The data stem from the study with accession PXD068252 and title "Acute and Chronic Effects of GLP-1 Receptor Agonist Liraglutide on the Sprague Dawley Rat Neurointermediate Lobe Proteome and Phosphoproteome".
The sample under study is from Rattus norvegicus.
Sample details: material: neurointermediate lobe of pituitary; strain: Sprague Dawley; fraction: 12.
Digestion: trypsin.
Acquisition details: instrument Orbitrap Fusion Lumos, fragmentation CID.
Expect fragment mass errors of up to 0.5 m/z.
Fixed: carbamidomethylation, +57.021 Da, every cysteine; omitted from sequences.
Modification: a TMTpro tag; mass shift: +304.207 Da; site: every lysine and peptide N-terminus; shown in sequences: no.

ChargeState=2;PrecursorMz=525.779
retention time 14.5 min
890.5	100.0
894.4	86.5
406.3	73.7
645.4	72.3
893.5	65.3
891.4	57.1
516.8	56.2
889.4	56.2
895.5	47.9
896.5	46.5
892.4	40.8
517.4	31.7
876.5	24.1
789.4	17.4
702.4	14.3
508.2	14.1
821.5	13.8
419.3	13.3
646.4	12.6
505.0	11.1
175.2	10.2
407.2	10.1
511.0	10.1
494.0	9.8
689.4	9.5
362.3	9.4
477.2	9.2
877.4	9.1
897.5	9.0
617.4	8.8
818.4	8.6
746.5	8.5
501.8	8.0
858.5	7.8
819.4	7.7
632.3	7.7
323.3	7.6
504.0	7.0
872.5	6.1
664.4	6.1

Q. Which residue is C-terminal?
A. The residue is arginine (R).

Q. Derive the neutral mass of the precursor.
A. 1049.543 Da = 2 × (m/z − 1.00728).

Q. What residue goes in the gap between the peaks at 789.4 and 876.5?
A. The gap amounts to 87.1; the matching residue is serine (S) at residue mass 87.0.

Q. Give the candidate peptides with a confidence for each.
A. GGPEGSSR - 99%

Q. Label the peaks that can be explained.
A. 175.2 [y1] | 362.3 [b1] | 406.3 [y4] | 407.2 [y4 isotope] | 419.3 [b2] | 516.8 [precursor-H2O++] | 617.4 [a4] | 632.3 [y6] | 645.4 [b4] | 646.4 [b4 isotope] | 689.4 [y7] | 702.4 [b5] | 789.4 [b6] | 858.5 [b7-H2O] | 876.5 [b7] | 877.4 [b7 isotope]

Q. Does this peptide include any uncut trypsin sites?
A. Count: 0.

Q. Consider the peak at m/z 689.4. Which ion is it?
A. The peak at m/z 689.4 is assigned to y7, which represents the last 7 residues (GPEGSSR), charge 1+.

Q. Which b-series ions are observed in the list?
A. b1, b2, b4, b5, b6 and b7.